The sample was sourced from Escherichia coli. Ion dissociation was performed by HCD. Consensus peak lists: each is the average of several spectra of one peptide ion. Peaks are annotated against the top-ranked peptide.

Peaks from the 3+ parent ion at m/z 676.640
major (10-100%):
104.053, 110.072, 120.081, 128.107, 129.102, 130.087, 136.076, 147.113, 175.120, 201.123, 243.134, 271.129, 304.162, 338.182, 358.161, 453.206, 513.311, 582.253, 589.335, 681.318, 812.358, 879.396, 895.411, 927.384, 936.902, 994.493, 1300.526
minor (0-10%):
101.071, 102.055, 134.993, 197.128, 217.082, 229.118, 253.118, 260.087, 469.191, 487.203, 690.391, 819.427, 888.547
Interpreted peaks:
175.120: y1
338.182: y2
453.206: y3
582.253: y4
681.318: y5
812.358: y6
927.384: y7
1300.526: y10
879.396: y14 2+
936.902: y15 2+
271.129: b2
358.161: b3
487.203: b4
253.118: b2-H2O
469.191: b4-H2O
128.107: a1
243.134: a2
201.123: VE-CO internal
217.082: SE internal
229.118: VE internal
101.071: immonium Q
102.055: immonium E
104.053: immonium M
136.076: immonium Y
Candidates: {"(+42.01)-LDSELKNMQDMVEDYR": 0.99}
Mods: acetylation on the N-terminus
Elemental formula: C84H134N22O32S2
Bonds covered: 12 of 15
Order not fixed by the main ion series: L5-K6, N7-Q9